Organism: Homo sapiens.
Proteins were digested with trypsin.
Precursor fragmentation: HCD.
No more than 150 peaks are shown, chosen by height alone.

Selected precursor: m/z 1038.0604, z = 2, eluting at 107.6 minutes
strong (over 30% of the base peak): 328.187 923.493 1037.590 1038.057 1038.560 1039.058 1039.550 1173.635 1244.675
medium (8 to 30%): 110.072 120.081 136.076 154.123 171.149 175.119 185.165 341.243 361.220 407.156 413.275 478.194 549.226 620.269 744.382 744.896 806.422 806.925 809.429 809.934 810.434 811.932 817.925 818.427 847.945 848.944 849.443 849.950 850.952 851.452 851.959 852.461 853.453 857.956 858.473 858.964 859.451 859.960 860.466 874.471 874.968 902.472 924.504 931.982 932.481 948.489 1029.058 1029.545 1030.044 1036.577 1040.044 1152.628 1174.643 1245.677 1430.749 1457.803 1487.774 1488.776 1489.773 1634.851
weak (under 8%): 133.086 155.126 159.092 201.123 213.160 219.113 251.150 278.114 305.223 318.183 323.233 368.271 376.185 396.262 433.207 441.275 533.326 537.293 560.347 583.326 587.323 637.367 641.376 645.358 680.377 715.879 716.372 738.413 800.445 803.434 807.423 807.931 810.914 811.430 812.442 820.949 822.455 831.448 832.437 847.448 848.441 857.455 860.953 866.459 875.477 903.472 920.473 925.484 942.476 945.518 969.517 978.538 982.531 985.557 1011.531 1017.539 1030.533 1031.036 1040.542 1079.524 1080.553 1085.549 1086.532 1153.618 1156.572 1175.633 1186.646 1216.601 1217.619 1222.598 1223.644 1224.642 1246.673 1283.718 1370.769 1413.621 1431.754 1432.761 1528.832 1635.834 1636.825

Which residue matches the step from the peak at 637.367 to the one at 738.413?
The gap amounts to 101.046; the matching residue is threonine (T) at residue mass 101.048.

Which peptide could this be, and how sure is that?
LVDLFGWAHLANTYISVR [confident]

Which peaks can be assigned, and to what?
110.072 immonium H; 120.081 immonium F; 136.076 immonium Y; 159.092 immonium W; 175.119 y1; 185.165 a2; 201.123 int. IS; 213.160 b2; 251.150 int. HL; 318.183 int. LFG; 328.187 b3; 361.220 y3; 376.185 int. DLF; 413.275 a4; 433.207 int. DLFG; 441.275 b4; 587.323 y10 2+; 637.367 y5; 645.358 b6; 715.879 y12 2+; 738.413 y6; 744.382 y13 2+; 817.925 y14 2+; 818.427 y14 2+ M+1; 831.448 b7; 848.944 b15-H2O 2+; 849.443 b15-H2O 2+ M+1; 849.950 b15-H2O 2+ M+2; 857.956 b15 2+; 874.471 y15 2+; 874.968 y15 2+ M+1; 875.477 y15 2+ M+2; 902.472 b8; 903.472 b8 M+1; 923.493 y8; 924.504 y8 M+1; 931.982 y16 2+; 932.481 y16 2+ M+1; 942.476 b17-NH3 2+; 1029.058 prec-H2O 2+; 1029.545 prec-NH3 2+; 1030.044 prec-NH3 2+ M+1; 1038.057 prec 2+; 1038.560 prec 2+ M+1; 1039.058 prec 2+ M+2; 1152.628 b10; 1173.635 y10; 1174.643 y10 M+1; 1223.644 b11; 1224.642 b11 M+1; 1244.675 y11; 1245.677 y11 M+1; 1246.673 y11 M+2; 1430.749 y12; 1431.754 y12 M+1; 1432.761 y12 M+2; 1487.774 y13; 1488.776 y13 M+1; 1489.773 y13 M+2; 1634.851 y14

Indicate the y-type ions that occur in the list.
y1, y3, y5, y6, y8, y10, y11, y12, y13, y14, y15 and y16.

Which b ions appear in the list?
b2, b3, b4, b6, b7, b8, b10, b11 and b15.

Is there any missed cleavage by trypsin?
The peptide contains none.